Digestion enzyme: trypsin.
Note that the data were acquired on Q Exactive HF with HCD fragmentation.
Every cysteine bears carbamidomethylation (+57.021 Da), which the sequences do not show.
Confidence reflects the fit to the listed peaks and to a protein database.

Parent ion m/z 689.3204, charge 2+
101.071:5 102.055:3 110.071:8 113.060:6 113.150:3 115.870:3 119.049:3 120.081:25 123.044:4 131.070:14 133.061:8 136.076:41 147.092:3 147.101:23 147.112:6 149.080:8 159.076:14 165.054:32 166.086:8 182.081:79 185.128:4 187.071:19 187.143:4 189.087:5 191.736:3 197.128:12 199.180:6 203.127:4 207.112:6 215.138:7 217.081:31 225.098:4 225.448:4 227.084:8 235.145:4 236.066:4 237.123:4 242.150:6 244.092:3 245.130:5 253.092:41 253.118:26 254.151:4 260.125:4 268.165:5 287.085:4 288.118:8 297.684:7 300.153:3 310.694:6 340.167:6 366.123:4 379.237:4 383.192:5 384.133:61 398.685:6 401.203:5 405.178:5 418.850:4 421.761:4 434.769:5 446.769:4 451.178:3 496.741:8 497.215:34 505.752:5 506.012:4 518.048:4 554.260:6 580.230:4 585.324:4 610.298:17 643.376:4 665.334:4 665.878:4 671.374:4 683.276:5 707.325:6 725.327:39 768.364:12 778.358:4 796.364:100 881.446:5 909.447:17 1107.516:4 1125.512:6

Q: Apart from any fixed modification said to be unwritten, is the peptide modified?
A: No, none.

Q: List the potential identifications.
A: DHMILDALTDAY
How sure: 99%
Next best: none

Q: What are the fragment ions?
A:
- imm H, 110.071
- imm Y, 136.076
- internal DA-CO, 159.076
- y1, 182.081
- internal AL, 185.128
- internal DA, 187.071
- internal LT-CO, 187.143
- internal TD-CO, 189.087
- internal LT-H2O, 197.128
- internal LT, 215.138
- internal TD, 217.081
- a2, 225.098
- internal MI, 245.130
- b2, 253.092
- y2, 253.118
- internal TDA, 288.118
- internal LDA, 300.153
- b3-H2O, 366.123
- b3, 384.133
- b7^2+, 398.685
- internal DALT, 401.203
- y4-H2O, 451.178
- b9-H2O^2+, 496.741
- b4, 497.215
- b9^2+, 505.752
- b10-H2O^2+, 554.260
- b5, 610.298
- b6, 725.327
- a7, 768.364
- b7-H2O, 778.358
- b7, 796.364
- b8, 909.447
- b10-H2O, 1107.516
- b10, 1125.512

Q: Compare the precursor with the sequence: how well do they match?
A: Error -1.4 ppm vs. calculated m/z 689.3214.

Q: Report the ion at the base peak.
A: For m/z 796.364, the assignment is b7: the first 7 residues (DHMILDA), charge 1+.